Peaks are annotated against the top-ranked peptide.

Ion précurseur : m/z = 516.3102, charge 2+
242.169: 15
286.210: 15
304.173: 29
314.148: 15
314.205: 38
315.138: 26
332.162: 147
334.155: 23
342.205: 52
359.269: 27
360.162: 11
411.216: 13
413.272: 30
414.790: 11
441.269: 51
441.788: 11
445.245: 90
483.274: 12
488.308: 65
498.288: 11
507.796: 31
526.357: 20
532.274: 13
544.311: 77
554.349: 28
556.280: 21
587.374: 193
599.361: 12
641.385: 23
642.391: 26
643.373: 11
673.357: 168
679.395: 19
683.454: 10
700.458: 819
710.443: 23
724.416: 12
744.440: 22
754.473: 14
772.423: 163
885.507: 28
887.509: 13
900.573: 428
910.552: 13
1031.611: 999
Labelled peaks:
488.308  y4
587.374  y5 +V
700.458  y6 +L
900.573  y7 +K[Lactyl]
332.162  b2 +MK[Lactyl]
445.245  b3 +L
544.311  b4 +V
673.357  b5 +E
772.423  b6 +V
885.507  b7 +I
441.788  y7-18^2
315.138  b2-17
507.796  prec-17^2
1031.611  prec
286.210  int K[Lactyl]L-28
314.205  int K[Lactyl]L
413.272  int K[Lactyl]LV
441.269  int LVEV
Best candidate: MK[Lactyl]LVEVIK (good)
Chemical formula: C47H86N10O13S | Calculated monoisotopic mass: 1030.6097 Da | Precursor mass error: -3.7 ppm | Intensity explained: 87% | Cleavages seen: 7 of 7 | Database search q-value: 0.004 | Protein match: Hydroxyacyl-coenzyme A dehydrogenase, mitochondrial (Hadh, Q61425) | Organism: Mus musculus | Neutral mass: 1030.606 Da | Order taken from the database: none

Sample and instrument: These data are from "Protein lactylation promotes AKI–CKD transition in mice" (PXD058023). Origin (species): Mus musculus. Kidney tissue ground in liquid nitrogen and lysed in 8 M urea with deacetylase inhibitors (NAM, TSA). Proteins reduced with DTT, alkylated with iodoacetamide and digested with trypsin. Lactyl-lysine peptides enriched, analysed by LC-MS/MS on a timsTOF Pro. Experimental condition: material: kidney. Proteins were cut into peptides with trypsin. Acquisition was done on timsTOF Pro. Peaks come from MaxQuant's processed lists, in which most multiply charged fragments are given as 1+.